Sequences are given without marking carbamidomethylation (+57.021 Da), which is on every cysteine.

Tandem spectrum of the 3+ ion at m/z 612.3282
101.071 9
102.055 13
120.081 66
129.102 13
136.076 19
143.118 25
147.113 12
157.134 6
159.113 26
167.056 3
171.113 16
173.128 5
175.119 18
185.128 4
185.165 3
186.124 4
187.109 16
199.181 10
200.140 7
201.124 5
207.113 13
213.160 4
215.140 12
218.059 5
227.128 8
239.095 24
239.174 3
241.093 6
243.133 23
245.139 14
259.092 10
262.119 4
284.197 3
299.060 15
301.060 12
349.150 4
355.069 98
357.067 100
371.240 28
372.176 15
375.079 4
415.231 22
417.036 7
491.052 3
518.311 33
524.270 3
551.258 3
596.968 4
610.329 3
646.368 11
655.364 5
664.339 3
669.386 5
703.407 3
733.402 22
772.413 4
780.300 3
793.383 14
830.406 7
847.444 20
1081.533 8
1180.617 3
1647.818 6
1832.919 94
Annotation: 101.071 [immonium Q] | 102.055 [immonium E] | 120.081 [immonium F] | 143.118 [a_2] | 171.113 [b_2] | 175.119 [y_1] | 186.124 [y_3++] | 284.197 [b_3] | 349.150 [internal-SFN] | 371.240 [y_3] | 372.176 [internal-LEE] | 518.311 [y_4] | 524.270 [b_5-H2O] | 646.368 [y_5] | 655.364 [b_6] | 733.402 [y_6] | 830.406 [y_7-NH3] | 847.444 [y_7] | 1081.533 [y_9] | 1180.617 [y_10]
First choice: GLLEEIVSFNSQFPVR 99%
Modifications: none; Calculated mass: 1833.9625 Da; Bond coverage: 10 of 15; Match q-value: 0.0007; Residues the ladder does not order: G1-L2, E4-I6, S8-F9, P14-V15

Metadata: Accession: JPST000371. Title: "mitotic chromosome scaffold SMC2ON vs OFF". The sample under study is from Gallus gallus. The digesting enzyme was trypsin. These spectra were measured on LTQ Orbitrap Velos.